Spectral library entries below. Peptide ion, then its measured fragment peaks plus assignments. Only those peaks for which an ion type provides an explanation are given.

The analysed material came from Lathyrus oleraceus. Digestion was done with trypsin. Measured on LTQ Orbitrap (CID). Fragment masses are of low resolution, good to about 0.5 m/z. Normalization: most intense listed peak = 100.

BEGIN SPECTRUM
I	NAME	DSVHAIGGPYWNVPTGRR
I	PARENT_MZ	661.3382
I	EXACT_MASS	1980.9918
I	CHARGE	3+
m/z|intensidade|atribuição
439.2|6|b4
440.2|1|b4+i
510.2|15|b5
511.3|3|b5+i
561.2|76|y15^3
569.3|3|y5-NH3
586.3|5|y5
605.2|6|b6-H2O
606.3|2|b6-H2O+i
623.3|31|b6 or y10^2
651.8|19|y11^2
680.6|73|y12^2
698.9|2|b13^2
737.1|86|y13^2
772.6|100|y14^2
841.2|33|y15^2
997.6|6|b10
998.5|3|b10+i
END SPECTRUM
Confidence in the match: near certain, 99%

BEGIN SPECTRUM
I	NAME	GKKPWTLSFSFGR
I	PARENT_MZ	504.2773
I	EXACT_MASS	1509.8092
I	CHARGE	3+
m/z|intensidade|atribuição
186.1|10|b2
307.3|7|y5^2
349.9|16|b6^2
379.2|33|y3
380.3|6|y3+i
397.4|18|b7-H2O^2
406.2|29|b7^2
449.8|19|b8^2
466.2|88|y4
467.2|17|y4+i
523.5|17|b9^2
567.0|13|b10^2
597.3|8|b5
599.5|15|y10^2
613.3|72|y5
614.4|22|y5+i
640.6|6|b11^2
663.4|34|y11^2
698.5|12|b6
700.4|100|y6
701.4|34|y6+i
811.4|15|b7
812.6|7|b7+i
813.4|12|y7
END SPECTRUM
Confidence in the match: near certain, 99%